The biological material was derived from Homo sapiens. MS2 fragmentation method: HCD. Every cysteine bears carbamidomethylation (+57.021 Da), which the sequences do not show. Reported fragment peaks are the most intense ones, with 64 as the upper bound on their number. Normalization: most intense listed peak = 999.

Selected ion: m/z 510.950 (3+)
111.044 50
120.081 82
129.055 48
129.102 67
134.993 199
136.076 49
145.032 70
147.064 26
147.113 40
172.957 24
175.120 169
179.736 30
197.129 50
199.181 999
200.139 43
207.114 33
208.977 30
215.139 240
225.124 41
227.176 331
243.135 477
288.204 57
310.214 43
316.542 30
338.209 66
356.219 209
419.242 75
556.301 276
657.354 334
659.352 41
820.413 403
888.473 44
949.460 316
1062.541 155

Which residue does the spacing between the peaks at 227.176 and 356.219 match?
The spacing comes out at 129.043. That corresponds to glutamate (E), residue mass 129.043.

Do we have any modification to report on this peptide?
Modifications to report: none.

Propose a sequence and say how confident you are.
LLELIEYTHMLR (confidence 99%)

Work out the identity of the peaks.
136.076: Y immonium; 175.120: y1; 199.181: a2; 215.139: internal-LE-CO; 225.124: internal-LE-H2O; 227.176: b2; 243.135: internal-LE; 288.204: y2; 338.209: b3-H2O; 356.219: b3; 419.242: y3; 556.301: y4; 657.354: y5; 820.413: y6; 949.460: y7; 1062.541: y8

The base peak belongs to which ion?
Peak m/z 199.181 -> a2: the first 2 residues (LL), charge 1+, minus CO.